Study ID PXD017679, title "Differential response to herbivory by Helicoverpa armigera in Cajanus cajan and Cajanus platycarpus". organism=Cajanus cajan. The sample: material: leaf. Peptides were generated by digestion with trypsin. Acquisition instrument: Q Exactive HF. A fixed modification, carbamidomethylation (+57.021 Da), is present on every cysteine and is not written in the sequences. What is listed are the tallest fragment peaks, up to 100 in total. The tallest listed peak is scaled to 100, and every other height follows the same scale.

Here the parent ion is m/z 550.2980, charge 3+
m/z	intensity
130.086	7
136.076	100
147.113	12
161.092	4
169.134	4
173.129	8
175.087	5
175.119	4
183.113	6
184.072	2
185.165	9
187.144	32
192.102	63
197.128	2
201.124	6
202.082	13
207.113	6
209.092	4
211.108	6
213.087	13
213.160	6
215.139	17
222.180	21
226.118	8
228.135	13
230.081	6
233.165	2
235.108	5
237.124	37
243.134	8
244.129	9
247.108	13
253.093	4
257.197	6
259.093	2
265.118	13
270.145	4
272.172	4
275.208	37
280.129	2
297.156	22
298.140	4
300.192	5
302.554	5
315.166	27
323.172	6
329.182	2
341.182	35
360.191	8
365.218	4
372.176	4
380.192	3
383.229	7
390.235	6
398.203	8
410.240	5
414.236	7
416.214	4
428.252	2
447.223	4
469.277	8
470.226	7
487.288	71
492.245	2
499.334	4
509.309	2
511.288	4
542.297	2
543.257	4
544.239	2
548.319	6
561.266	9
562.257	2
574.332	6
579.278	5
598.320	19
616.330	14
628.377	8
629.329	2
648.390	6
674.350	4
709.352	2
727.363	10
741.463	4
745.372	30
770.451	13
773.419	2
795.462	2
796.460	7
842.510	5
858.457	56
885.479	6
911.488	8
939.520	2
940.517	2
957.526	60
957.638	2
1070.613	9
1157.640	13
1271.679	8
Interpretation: YTLNSIVLEEPDKK 0.99
PTMs: none
Precursor mass error: +0.1 ppm
Explained intensity: 73%
Cleavages seen: 12 of 13
Protein match: Amine oxidase (KK1_015779, A0A151SZV1)
Position in protein: 106-119
Taxon: Cajanus cajan
Interpreted peaks: 147.113 = y1; 275.208 = y2; 390.235 = y3; 487.288 = y4; 616.330 = y5; 745.372 = y6; 858.457 = y7; 957.526 = y8; 1070.613 = y9; 1157.640 = y10; 1271.679 = y11; 265.118 = b2; 492.245 = b4; 579.278 = b5; 130.086 = y1-NH3; 257.197 = y2-H2O; 469.277 = y4-H2O; 598.320 = y5-H2O; 727.363 = y6-H2O; 939.520 = y8-H2O; 247.108 = b2-H2O; 360.191 = b3-H2O; 561.266 = b5-H2O; 674.350 = b6-H2O; 773.419 = b7-H2O; 237.124 = a2; 173.129 = internal-SI-CO; 183.113 = internal-SI-H2O; 184.072 = internal-NS-H2O; 185.165 = internal-IV-CO; 187.144 = internal-TL-CO; 197.128 = internal-TL-H2O; 201.124 = internal-SI; 202.082 = internal-NS; 213.087 = internal-PD; 213.160 = internal-IV; 215.139 = internal-TL; 228.135 = internal-LN; 243.134 = internal-LE; 244.129 = internal-DK; 259.093 = internal-EE; 297.156 = internal-LNS-H2O; 300.192 = internal-SIV; 315.166 = internal-LNS; 329.182 = internal-TLN; 341.182 = internal-PDK; 372.176 = internal-LEE; 414.236 = internal-NSIV; 416.214 = internal-TLNS; 428.252 = internal-LNSI; 470.226 = internal-EPDK; 136.076 = Y immonium; 940.517 = y8-H2O M+1